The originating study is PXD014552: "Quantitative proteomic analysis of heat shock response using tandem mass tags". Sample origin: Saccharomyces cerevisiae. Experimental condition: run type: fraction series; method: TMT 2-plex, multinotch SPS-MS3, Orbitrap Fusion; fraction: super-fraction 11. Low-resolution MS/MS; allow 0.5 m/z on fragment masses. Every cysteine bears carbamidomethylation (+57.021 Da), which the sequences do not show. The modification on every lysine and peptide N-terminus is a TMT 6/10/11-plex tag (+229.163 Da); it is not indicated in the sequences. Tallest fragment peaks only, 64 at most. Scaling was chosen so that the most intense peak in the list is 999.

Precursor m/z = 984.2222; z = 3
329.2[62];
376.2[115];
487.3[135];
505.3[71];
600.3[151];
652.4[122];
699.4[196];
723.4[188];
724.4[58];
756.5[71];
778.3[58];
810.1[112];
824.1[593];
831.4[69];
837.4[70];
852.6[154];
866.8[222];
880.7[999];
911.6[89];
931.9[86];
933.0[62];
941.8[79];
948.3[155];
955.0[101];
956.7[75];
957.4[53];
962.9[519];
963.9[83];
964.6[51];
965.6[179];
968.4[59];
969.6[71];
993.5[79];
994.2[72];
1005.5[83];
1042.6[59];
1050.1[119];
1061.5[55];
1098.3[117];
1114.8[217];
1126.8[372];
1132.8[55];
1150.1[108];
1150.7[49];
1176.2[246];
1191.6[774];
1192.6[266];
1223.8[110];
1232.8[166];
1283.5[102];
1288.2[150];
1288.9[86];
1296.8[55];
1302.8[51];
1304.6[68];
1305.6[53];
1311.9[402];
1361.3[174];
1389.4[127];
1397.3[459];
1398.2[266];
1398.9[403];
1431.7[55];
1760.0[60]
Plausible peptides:
* VGTIVGGQTSCKLPEIEAFEK | 0.99
Mods: only the fixed ones
Elemental formula: C123[13C]12H223N28[15N]3O39S
Monoisotopic mass: 2949.6454 Da
Precursor mass error: -0.2 ppm
Matched intensity: 66%
Measured neutral mass: 2949.645 Da
Order taken from the database: G7-Q8, P14-E15
Assigned peaks:
329.2[62] (b1);
376.2[115] (y1);
487.3[135] (b3);
505.3[71] (y2);
600.3[151] (b4);
652.4[122] (y3);
699.4[196] (b5);
723.4[188] (y4);
724.4[58] (y4 isotope);
756.5[71] (b6);
778.3[58] (?);
810.1[112] (?);
824.1[593] (b12^2);
831.4[69] (y10^2);
837.4[70] (?);
852.6[154] (y5);
866.8[222] (?);
880.7[999] (b13^2);
911.6[89] (y11^2);
931.9[86] (?);
933.0[62] (?);
941.8[79] (?);
948.3[155] (?);
955.0[101] (y12^2);
956.7[75] (?);
957.4[53] (?);
962.9[519] (?);
963.9[83] (?);
964.6[51] (?);
965.6[179] (y6);
968.4[59] (?);
969.6[71] (?);
993.5[79] (b15^2);
994.2[72] (?);
1005.5[83] (y13^2);
1042.6[59] (b9);
1050.1[119] (b16^2);
1061.5[55] (?);
1098.3[117] (y15^2);
1114.8[217] (b17^2);
1126.8[372] (y16^2);
1132.8[55] (?);
1150.1[108] (b18^2);
1150.7[49] (?);
1176.2[246] (y17^2);
1191.6[774] (y8);
1192.6[266] (y8 isotope);
1223.8[110] (b19^2 or y18-18^2);
1232.8[166] (y18^2);
1283.5[102] (y19^2);
1288.2[150] (b20^2);
1288.9[86] (?);
1296.8[55] (?);
1302.8[51] (y20-18^2);
1304.6[68] (y9);
1305.6[53] (y9 isotope);
1311.9[402] (y20^2);
1361.3[174] (?);
1389.4[127] (?);
1397.3[459] (?);
1398.2[266] (?);
1398.9[403] (?);
1431.7[55] (?);
1760.0[60] (b13)